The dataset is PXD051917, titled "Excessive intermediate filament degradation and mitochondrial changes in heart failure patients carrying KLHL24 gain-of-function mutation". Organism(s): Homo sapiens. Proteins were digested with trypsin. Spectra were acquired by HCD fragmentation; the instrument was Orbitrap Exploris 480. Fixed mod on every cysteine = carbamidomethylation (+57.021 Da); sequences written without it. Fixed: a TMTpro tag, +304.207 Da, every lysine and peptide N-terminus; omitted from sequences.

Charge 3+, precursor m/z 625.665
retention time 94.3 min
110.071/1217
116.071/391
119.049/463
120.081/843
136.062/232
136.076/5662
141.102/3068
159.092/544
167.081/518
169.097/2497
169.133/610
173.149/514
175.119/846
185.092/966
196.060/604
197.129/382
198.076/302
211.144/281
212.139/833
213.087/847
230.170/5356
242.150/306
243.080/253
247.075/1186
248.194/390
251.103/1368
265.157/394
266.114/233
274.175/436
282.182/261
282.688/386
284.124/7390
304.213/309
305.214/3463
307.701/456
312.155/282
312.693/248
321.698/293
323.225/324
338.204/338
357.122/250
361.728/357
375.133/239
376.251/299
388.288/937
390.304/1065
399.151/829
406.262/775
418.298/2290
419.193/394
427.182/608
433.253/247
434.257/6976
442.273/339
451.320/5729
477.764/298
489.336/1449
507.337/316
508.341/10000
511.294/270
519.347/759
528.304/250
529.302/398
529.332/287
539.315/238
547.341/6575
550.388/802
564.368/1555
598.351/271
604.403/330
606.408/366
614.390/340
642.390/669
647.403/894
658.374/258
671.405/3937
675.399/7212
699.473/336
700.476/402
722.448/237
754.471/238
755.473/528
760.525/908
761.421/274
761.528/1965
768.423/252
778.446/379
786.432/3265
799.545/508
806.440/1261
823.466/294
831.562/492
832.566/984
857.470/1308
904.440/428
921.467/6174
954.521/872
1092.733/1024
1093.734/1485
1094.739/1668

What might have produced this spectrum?
ELQMDPADYGK
Chance of being right: 99%

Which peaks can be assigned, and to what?
- y2+, 508.341
- int(DPA), 284.124
- b3+, 675.399
- b1+, 434.257
- b2+, 547.341
- b5+, 921.467
- y1+, 451.320
- Y immonium, 136.076
- y3+, 671.405
- intact tag, 305.214
- y4+, 786.432
- int(PA-CO), 141.102
- int(PA), 169.097
- y5+, 857.470
- b4+, 806.440
- int(MD), 247.075
- int(DP-CO), 185.092
- a3+, 647.403
- y6+, 954.521
- int(DP), 213.087
- int(DPAD), 399.151
- a1+, 406.262
- a2+, 519.347
- b5-NH3+, 904.440
- a4+, 778.446
- int(LQ), 242.150
- y6++, 477.764
- b2-H2O+, 529.332
- b3-NH3+, 658.374
- y4-H2O+, 768.423
- int(QMD), 375.133

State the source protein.
Protein GOLM2 (GOLM2, Q6P4E1), residues 419 to 429.

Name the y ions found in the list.
y1, y2, y3, y4, y5 and y6.

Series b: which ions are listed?
b1, b2, b3, b4 and b5.

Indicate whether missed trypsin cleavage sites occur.
Zero.